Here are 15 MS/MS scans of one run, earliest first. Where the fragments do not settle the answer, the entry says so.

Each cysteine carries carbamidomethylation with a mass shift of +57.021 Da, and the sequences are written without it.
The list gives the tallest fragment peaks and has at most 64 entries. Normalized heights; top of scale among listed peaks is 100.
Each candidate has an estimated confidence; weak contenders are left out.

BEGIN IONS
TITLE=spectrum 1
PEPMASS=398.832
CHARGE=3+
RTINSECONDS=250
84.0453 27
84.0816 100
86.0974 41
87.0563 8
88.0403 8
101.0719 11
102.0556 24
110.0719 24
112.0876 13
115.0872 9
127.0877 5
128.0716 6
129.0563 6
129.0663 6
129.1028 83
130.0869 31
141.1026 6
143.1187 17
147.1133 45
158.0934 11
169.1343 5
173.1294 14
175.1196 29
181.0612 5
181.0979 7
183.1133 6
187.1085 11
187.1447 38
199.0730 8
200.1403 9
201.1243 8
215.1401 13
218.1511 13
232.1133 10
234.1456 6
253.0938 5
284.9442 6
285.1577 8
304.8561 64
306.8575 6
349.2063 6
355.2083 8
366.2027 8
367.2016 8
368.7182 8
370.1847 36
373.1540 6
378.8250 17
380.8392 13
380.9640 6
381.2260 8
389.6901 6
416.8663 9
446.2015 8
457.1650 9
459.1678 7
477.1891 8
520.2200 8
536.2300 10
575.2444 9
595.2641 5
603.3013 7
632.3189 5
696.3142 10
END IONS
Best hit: no confident match

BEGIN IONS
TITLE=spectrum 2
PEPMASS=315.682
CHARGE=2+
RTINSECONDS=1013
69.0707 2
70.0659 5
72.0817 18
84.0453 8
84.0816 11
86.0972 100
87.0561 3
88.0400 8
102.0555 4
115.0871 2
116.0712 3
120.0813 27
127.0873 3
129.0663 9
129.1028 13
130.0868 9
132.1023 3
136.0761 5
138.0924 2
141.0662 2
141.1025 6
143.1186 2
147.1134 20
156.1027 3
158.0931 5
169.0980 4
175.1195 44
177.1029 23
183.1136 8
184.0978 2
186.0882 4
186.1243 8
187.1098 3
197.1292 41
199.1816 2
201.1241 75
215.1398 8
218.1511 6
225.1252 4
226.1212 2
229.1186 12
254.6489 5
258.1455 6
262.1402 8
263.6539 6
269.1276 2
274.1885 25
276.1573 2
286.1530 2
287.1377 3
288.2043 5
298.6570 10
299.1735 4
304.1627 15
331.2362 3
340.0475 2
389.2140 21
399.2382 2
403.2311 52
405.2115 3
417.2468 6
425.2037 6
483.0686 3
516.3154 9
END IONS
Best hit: no peptide assigned

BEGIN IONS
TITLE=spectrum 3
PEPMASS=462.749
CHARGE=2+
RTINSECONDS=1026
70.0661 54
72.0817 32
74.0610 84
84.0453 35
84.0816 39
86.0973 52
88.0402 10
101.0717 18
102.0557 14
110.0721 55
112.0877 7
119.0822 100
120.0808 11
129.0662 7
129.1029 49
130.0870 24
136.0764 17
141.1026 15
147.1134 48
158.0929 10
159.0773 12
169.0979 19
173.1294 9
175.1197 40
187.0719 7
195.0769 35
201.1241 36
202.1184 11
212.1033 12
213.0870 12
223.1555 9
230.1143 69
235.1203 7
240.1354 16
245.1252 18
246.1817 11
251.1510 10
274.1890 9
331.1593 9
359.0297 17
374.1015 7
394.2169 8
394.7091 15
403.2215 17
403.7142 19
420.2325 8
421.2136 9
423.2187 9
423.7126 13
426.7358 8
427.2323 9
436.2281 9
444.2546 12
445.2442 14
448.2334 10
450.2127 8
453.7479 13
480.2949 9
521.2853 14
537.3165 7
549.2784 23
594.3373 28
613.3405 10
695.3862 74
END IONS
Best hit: ATGTRYAGK (0.25)
Fragment annotation: 147.1134 (y1 +K), 594.3373 (y5), 695.3862 (y6 +T), 427.2323 (y8(2+) +TG), 230.1143 (b3 +ATG), 331.1593 (b4 +T), 129.1029 (y1-H2O), 130.0870 (y1-NH3), 421.2136 (y4-NH3), 212.1033 (b3-H2O), 202.1184 (a3), 453.7479 (parent-H2O(2+)), 448.2334 (internal-RYAG), 74.0610 (imm(T)), 84.0816 (imm(K-NH3)), 112.0877 (imm(R-NH3)), 136.0764 (imm(Y))

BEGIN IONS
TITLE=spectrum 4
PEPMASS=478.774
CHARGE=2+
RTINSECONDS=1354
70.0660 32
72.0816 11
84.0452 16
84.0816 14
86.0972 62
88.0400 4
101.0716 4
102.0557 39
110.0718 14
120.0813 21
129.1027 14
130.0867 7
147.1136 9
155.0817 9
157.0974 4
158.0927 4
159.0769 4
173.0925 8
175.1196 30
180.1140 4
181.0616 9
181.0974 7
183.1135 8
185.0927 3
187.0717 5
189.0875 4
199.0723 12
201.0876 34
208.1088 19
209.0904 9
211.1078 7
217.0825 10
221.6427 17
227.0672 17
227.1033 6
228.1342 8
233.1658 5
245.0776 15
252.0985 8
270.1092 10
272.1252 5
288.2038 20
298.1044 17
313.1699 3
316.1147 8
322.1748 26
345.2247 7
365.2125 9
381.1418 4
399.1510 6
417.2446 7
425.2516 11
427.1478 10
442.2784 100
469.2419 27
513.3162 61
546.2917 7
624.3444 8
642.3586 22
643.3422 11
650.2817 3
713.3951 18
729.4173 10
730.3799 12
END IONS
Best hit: no reliable match
Several fragments fit a peptide of similar m/z: EDAEAPGIR (2+, m/z 479.24): 175.1196 (y1), 245.0776 (b2), 288.2038 (y2), 316.1147 (b3), 345.2247 (y3), 442.2784 (y4), 513.3162 (y5), 642.3586 (y6), 713.3951 (y7)

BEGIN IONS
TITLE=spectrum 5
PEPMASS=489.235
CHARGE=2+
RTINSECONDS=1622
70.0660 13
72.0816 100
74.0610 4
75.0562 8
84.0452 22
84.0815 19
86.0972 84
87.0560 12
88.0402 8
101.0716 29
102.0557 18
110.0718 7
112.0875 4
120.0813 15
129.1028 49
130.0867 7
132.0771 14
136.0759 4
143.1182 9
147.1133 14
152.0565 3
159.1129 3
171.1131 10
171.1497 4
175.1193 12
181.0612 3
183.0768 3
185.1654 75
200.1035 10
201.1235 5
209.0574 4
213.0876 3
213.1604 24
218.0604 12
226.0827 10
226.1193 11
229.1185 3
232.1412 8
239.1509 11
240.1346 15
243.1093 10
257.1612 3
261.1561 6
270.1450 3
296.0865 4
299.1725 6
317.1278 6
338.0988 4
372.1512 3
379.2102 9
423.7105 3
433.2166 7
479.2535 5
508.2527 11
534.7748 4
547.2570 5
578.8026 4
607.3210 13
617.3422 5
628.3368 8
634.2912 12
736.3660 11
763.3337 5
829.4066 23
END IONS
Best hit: unidentified
Several fragments fit a peptide of similar m/z: GCVVTSVESNSNGR (3+, m/z 489.23): 175.1193 (y1), 218.0604 (b2), 232.1412 (y2), 317.1278 (b3), 433.2166 (y4), 547.2570 (y5), 634.2912 (y6), 763.3337 (y7)

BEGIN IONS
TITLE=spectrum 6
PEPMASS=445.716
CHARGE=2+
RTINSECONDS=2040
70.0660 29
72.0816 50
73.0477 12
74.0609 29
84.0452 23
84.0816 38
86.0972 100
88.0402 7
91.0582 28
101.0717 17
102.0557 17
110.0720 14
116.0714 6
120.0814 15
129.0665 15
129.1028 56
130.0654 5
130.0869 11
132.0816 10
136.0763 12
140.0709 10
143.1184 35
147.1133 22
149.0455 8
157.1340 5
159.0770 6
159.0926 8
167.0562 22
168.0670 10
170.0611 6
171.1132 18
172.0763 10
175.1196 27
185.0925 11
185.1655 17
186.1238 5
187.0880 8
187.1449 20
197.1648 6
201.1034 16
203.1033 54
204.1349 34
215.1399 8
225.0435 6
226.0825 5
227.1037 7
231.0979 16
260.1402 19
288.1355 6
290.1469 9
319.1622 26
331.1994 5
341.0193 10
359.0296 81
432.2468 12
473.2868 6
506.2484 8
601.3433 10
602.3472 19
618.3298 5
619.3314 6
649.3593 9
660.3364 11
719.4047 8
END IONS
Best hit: unknown

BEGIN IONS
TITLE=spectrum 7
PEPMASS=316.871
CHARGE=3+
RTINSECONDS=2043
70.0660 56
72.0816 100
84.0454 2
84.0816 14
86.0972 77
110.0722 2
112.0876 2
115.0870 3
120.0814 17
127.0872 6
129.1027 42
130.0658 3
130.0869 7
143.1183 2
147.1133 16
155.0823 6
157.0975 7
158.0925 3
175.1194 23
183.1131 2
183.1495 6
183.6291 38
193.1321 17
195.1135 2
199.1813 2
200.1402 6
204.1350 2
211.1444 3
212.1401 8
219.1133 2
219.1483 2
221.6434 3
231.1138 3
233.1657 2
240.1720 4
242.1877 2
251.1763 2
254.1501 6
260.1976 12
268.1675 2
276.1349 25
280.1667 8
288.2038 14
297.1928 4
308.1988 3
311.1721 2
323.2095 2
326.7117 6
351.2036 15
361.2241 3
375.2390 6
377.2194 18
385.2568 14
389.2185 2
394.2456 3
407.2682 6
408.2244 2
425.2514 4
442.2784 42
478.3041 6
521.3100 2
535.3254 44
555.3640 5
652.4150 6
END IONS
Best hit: no peptide assigned

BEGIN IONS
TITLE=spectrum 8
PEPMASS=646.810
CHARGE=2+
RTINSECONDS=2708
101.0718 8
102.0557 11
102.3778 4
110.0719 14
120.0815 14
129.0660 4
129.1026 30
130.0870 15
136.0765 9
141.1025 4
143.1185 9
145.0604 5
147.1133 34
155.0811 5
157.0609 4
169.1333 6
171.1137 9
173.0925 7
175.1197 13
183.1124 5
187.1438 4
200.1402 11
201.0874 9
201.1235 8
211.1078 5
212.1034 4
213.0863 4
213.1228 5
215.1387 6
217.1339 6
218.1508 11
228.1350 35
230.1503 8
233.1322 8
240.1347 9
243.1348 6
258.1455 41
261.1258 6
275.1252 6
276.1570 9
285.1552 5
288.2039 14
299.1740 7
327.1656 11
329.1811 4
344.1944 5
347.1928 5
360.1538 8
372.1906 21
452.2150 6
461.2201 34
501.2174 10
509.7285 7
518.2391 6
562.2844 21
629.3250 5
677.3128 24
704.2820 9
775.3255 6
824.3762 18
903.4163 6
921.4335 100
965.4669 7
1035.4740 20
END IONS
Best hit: SGINPFDSQEAK (0.90)
Fragment annotation: 147.1133 (y1 +K), 218.1508 (y2 +A), 347.1928 (y3 +E), 562.2844 (y5 +SQ), 677.3128 (y6 +D), 824.3762 (y7 +F), 921.4335 (y8 +P), 461.2201 (y8(2+)), 1035.4740 (y9 +N), 518.2391 (y9(2+)), 145.0604 (b2 +SG), 258.1455 (b3 +I), 372.1906 (b4 +N), 129.1026 (y1-H2O), 130.0870 (y1-NH3), 200.1402 (y2-H2O), 201.1235 (y2-NH3), 329.1811 (y3-H2O), 903.4163 (y8-H2O), 509.7285 (y9-NH3(2+)), 240.1347 (b3-H2O), 452.2150 (b5-NH3), 230.1503 (a3), 344.1944 (a4), 143.1185 (internal-GI-CO), 171.1137 (internal-GI), 173.0925 (internal-EA-CO), 201.0874 (internal-EA), 212.1034 (internal-NP), 228.1350 (internal-IN), 285.1552 (internal-GIN), 360.1538 (internal-PFD), 101.0718 (imm(Q)), 102.0557 (imm(E)), 120.0815 (imm(F))

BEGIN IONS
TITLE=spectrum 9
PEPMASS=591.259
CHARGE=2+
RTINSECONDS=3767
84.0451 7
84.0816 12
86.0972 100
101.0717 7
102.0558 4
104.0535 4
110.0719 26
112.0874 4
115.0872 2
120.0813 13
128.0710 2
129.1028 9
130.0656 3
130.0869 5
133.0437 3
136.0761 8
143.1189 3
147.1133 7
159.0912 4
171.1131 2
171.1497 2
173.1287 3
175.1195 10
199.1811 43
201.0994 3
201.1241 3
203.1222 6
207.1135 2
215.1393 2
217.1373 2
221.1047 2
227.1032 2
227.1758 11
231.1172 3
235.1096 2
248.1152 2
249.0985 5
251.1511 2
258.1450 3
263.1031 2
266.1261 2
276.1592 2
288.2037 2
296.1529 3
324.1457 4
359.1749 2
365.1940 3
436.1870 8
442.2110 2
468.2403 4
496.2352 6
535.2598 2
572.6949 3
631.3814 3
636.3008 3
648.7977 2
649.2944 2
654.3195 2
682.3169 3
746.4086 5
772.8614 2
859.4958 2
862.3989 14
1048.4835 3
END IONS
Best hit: unassigned

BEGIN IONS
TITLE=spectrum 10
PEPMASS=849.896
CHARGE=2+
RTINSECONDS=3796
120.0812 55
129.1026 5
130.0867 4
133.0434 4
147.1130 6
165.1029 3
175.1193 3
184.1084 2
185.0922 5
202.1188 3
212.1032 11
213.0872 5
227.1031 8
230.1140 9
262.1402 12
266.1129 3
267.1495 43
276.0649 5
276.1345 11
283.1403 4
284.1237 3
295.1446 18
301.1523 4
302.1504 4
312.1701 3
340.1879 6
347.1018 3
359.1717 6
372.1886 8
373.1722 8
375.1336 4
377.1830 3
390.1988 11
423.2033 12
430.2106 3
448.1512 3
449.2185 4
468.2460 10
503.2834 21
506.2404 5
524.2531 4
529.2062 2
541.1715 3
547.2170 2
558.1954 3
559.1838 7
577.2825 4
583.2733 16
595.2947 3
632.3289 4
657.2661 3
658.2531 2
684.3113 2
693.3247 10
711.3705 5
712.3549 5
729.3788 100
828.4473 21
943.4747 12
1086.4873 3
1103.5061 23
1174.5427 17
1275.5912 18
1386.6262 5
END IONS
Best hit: none found

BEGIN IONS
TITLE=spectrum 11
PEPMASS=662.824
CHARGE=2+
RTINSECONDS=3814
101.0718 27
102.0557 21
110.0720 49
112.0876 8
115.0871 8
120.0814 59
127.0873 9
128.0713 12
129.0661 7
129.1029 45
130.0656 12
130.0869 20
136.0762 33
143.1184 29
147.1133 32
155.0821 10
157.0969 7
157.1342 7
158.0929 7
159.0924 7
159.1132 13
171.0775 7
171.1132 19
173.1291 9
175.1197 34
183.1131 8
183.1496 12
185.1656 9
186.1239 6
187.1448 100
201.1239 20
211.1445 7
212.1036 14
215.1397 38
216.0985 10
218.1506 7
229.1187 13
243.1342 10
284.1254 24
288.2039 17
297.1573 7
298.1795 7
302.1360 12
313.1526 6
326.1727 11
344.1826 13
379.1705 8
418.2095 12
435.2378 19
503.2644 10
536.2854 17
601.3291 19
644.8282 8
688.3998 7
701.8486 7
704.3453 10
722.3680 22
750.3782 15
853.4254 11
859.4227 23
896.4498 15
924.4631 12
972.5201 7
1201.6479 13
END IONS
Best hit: unassigned

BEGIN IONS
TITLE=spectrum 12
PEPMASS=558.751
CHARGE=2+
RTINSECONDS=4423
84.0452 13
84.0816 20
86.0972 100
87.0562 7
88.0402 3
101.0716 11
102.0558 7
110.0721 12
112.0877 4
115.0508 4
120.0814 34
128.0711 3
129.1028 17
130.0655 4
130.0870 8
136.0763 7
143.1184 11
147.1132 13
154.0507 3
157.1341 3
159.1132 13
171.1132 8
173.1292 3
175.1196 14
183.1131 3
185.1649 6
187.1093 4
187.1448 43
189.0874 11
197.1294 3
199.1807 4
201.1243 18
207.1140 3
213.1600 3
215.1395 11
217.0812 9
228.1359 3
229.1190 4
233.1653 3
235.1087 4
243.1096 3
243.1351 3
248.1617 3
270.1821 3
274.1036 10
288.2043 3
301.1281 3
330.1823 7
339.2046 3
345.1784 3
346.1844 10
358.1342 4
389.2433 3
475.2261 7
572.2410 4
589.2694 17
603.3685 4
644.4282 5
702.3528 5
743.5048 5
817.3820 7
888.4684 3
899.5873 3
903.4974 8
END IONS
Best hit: no peptide assigned
Several fragments fit a peptide of similar m/z: FSLVGIGGQDLNEGNR (3+, m/z 559.28): 175.1196 (y1), 235.1087 (b2), 346.1844 (y3), 475.2261 (y4), 589.2694 (y5), 702.3528 (y6), 817.3820 (y7)

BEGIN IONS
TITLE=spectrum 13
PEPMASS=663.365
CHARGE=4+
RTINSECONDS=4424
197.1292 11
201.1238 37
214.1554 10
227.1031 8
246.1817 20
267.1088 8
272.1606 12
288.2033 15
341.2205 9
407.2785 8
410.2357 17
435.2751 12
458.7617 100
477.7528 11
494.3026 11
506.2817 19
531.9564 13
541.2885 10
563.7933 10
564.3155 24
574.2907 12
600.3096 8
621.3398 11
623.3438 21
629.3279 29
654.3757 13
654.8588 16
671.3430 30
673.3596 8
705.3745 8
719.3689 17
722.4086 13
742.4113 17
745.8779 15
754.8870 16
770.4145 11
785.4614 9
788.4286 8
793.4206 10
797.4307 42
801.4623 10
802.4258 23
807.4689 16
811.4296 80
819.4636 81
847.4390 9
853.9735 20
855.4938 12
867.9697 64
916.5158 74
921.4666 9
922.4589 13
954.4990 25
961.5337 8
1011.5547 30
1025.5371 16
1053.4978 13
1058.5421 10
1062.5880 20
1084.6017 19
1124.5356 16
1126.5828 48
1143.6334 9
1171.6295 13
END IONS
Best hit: ALLHEGPESPHRPSLIPPVTFEVK (0.90)
Fragment annotation: 246.1817 (y2 +VK), 623.3438 (y5 +TFE), 722.4086 (y6 +V), 819.4636 (y7 +P), 410.2357 (y7(2+)), 916.5158 (y8 +P), 458.7617 (y8(2+)), 435.2751 (b4), 564.3155 (b5 +E), 621.3398 (b6 +G), 847.4390 (b8 +PE), 754.8870 (b14(2+)), 811.4296 (b15(2+) +L), 541.2885 (b15(3+)), 867.9697 (b16(2+) +I), 802.4258 (b22(3+)), 745.8779 (b14-H2O(2+)), 407.2785 (a4), 197.1292 (internal-PV), 227.1031 (internal-PE), 267.1088 (internal-HE), 574.2907 (internal-PVTFE), 671.3430 (internal-PPVTFE), 673.3596 (internal-PVTFEV)
Probable co-eluting peptide: TVTAM[Oxidation]DVVYALK (2+, m/z 663.85): 201.1238 (b2), 494.3026 (y4), 807.4689 (y7), 954.4990 (y8), 1025.5371 (y9), 1126.5828 (y10)

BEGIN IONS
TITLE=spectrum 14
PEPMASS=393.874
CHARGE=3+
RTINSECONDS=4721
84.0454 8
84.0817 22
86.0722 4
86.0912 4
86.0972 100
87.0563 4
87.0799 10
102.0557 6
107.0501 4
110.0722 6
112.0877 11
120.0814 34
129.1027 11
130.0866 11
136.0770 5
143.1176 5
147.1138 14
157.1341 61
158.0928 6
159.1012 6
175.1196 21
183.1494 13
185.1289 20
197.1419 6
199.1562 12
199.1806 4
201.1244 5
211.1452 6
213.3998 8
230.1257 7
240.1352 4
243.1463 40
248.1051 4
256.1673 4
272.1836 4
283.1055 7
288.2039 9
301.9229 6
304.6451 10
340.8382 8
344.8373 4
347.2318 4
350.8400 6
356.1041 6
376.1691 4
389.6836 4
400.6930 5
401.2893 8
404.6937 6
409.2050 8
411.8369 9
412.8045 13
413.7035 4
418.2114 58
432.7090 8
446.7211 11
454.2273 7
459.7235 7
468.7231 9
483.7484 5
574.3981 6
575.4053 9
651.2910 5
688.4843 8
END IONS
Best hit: unknown

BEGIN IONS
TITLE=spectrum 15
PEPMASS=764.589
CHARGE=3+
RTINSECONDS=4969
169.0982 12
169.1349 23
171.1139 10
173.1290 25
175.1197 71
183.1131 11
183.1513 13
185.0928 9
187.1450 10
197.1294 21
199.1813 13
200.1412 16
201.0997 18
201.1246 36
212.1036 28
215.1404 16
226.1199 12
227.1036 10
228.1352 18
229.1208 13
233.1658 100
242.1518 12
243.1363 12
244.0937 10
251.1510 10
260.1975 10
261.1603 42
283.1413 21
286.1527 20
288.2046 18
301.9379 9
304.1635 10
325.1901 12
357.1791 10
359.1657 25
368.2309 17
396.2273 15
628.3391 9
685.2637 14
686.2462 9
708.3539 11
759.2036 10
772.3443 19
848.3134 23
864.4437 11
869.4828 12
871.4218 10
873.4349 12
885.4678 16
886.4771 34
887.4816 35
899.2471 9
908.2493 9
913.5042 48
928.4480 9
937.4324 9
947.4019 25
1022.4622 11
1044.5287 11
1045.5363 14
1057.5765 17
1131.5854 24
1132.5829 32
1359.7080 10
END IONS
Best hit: no peptide assigned

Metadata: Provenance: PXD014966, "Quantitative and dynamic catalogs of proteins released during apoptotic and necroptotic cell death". The material is from Homo sapiens. Urea denaturation and sonication, DTT reduction, iodoacetamide alkylation, LysC/trypsin overnight digestion, C18 StageTip cleanup; label-free LC-MS/MS on Orbitrap instruments. Experimental condition: time: 1 h; method: label-free. Proteolysis: trypsin. Fragmentation type: HCD.